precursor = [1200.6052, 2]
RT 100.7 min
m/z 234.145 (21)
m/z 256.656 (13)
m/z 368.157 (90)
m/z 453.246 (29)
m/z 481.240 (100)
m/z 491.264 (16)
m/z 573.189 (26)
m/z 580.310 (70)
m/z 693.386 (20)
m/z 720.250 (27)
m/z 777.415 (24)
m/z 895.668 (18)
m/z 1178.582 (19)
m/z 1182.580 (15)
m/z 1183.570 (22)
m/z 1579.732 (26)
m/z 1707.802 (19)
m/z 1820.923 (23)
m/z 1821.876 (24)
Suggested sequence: [-18.0106]-EQQIVIQSSGGLSKDDIENMVK
Estimated probability: 40%
Observed mass: 2399.196 Da
Annotated peaks: 368.157 -> b3, 453.246 -> a4, 481.240 -> b4, 491.264 -> y4, 580.310 -> b5, 693.386 -> b6, 1178.582 -> y10, 1579.732 -> y15, 1707.802 -> y16, 1820.923 -> y17

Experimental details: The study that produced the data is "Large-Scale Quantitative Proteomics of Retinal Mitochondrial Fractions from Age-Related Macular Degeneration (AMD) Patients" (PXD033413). Species of origin: Homo sapiens. Sample details: material: retinal pigment epithelium, organelle-enriched fraction; clinical group: early AMD (Minnesota Grading System stage 2). Proteins were proteolysed with trypsin. Acquisition was done on Orbitrap Fusion Lumos.